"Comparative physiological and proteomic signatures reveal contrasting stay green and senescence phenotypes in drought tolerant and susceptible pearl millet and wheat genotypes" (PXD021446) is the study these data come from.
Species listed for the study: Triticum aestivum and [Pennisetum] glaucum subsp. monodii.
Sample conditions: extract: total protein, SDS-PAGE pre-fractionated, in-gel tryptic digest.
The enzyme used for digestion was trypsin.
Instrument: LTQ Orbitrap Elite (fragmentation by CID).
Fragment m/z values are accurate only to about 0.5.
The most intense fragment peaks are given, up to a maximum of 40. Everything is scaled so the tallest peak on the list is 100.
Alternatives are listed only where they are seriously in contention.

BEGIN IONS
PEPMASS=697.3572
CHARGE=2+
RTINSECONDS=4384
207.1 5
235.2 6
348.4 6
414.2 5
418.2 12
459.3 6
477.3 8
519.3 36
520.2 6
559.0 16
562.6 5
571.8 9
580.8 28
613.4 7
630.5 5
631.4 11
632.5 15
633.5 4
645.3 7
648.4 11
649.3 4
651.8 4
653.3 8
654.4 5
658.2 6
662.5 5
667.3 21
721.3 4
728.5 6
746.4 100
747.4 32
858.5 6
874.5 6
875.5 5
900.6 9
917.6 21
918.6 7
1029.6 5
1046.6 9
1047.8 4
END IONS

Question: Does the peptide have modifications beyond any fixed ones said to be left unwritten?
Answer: Yep: carbamylation on K5.

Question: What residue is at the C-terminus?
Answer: Arginine, written R.

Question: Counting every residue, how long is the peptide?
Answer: Length: 12 residues.

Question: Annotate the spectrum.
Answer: y3 +NER 418.2, y4 +T 519.3, y5 +L 632.5, y7 +GG 746.4, y8 +K(carb) 917.6, y9 +E 1046.6, y10^2 +L 580.8, b2 +SF 235.2, b3 +L 348.4, b4 +E 477.3, b5 +K(carb) 648.4, b8 +GGL 875.5, y7-H2O 728.5, y8-NH3 900.6, y9-NH3 1029.6, b5-H2O 630.5, b5-NH3 631.4, b8-NH3 858.5, a2 207.1, y4 13C 520.2, y5 13C 633.5, b5 13C 649.3, y7 13C 747.4, y8 13C 918.6

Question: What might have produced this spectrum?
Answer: {"SFLEK(carb)GGLTNER": "probable"}

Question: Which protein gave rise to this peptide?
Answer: ATP synthase subunit alpha, mitochondrial (ATPA, P12862, Triticum aestivum), residues 482 to 493; number of other genes with the same peptide: 25.

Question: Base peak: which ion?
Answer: You are looking at y7 at m/z 746.4, which corresponds to the last 7 residues (GGLTNER), charge 1+.

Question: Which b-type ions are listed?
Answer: b2, b3, b4, b5 and b8.